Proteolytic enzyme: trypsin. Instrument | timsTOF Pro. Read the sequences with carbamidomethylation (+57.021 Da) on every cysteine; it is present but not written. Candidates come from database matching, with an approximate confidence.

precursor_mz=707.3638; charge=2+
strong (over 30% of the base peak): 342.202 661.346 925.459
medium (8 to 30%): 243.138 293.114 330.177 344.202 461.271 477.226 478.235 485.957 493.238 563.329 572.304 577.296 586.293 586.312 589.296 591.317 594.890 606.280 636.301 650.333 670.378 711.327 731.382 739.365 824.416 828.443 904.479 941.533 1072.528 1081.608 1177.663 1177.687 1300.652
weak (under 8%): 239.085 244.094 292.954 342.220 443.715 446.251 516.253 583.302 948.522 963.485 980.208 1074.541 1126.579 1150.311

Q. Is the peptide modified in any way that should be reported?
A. Nope.

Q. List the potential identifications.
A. IEVFTYALDNTK
Confidence: 0.99
Competing matches: none found

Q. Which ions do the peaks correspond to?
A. 477.226 y4, 661.346 y6, 925.459 y8, 1072.528 y9, 586.312 y10(2+), 1300.652 y11, 243.138 b2, 342.202 b3, 824.416 b7, 577.296 y10-H2O(2+), 572.304 b5-H2O